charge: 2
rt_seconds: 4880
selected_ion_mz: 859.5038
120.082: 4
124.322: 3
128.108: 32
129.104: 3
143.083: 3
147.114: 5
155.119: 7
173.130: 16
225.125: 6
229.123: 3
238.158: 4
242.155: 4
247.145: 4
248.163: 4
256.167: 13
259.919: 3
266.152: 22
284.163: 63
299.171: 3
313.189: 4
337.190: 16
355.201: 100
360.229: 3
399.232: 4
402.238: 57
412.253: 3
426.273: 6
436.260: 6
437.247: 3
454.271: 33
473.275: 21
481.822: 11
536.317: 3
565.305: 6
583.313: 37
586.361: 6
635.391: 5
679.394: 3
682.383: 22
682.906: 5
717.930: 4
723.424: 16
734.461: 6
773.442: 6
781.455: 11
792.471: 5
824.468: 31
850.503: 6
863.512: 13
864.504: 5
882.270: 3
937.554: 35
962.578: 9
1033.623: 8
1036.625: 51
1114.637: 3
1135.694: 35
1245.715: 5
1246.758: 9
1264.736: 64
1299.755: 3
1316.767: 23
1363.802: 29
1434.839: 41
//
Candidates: {"(ac)-LQAVEVVITHLAPGTK": "99%"}
PTMs: acetylation on the N-terminus | Source protein: Calcium-regulated heat-stable protein 1 (CARHSP1, Q9Y2V2) | Residues: 121-136 | Organism: Homo sapiens | Precursor neutral mass: 1716.993 Da | Stretches of unproven order: L1-Q2, P13-G14
Fragment annotation: 147.11 is y1, 248.16 is y2, 402.24 is y4, 473.28 is y5, 586.36 is y6, 723.42 is y7, 824.47 is y8, 937.55 is y9, 1036.63 is y10, 1135.69 is y11, 1264.74 is y12, 1363.80 is y13, 1434.84 is y14, 717.93 is y14(2+), 284.16 is b2, 355.20 is b3, 454.27 is b4, 583.31 is b5, 682.38 is b6, 781.46 is b7, 1316.77 is b12, 129.10 is y1-H2O, 773.44 is y15-NH3(2+), 266.15 is b2-H2O, 337.19 is b3-H2O, 436.26 is b4-H2O, 437.25 is b4-NH3, 565.31 is b5-H2O, 1114.64 is b10-H2O, 128.11 is a1, 256.17 is a2, 426.27 is a4, 850.50 is p-H2O(2+)

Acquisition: Source organism: Homo sapiens. Protease used: trypsin. Fragmentation = HCD.